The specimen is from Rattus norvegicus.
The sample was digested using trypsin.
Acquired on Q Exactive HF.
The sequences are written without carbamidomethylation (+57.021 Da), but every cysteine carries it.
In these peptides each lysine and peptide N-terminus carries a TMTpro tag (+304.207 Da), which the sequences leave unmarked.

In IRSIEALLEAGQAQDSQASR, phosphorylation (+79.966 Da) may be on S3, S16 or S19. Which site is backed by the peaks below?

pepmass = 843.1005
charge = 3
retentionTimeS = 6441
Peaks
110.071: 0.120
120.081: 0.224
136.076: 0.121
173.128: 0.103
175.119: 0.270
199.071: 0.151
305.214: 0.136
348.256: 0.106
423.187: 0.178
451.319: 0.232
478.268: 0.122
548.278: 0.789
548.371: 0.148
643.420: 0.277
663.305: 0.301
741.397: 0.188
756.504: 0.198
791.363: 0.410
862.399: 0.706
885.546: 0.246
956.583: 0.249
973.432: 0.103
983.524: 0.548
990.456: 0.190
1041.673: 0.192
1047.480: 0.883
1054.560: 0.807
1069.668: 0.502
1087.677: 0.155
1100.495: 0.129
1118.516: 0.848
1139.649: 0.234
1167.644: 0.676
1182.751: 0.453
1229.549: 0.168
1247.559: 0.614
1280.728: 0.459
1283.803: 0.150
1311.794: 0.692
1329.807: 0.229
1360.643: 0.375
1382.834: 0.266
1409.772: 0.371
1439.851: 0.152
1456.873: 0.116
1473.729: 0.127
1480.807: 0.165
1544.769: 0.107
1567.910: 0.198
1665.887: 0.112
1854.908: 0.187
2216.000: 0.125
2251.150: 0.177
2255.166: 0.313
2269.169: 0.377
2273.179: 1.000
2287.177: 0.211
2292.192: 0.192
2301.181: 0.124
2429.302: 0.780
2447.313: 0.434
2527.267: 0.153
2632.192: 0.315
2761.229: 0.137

Agreement with y10 at 1047.480, b6 at 1054.560 and y11 at 1118.516 is found for S3 but not for S16. When tested against y10 at 1047.480, b6 at 1054.560 and y11 at 1118.516, the placement at S3 holds and the placement at S19 does not. Site assignment: S3 (IRS[+79.9663]IEALLEAGQAQDSQASR).

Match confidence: 99%
Assignments: 175.12 (y1); 548.28 (y5); 663.31 (y6); 791.36 (y7); 862.40 (y8); 990.46 (y9); 1047.48 (y10); 1118.52 (y11); 1247.56 (y12); 1360.64 (y13); 1473.73 (y14); 1544.77 (y15); 741.40 (b3); 983.52 (b5); 1054.56 (b6); 1167.64 (b7); 1280.73 (b8); 1409.77 (b9); 1480.81 (b10); 1665.89 (b12); 423.19 (y8-NH3^2+); 973.43 (y9-NH3); 1229.55 (y12-H2O); 643.42 (b3-H3PO4); 756.50 (b4-H3PO4); 885.55 (b5-H3PO4); 956.58 (b6-H3PO4); 1069.67 (b7-H3PO4); 1182.75 (b8-H3PO4); 1311.79 (b9-H3PO4); 1382.83 (b10-H3PO4); 1439.85 (b11-H3PO4); 1567.91 (b12-H3PO4); 1139.65 (a7); 2527.27 (parent); 305.21 (intact tag)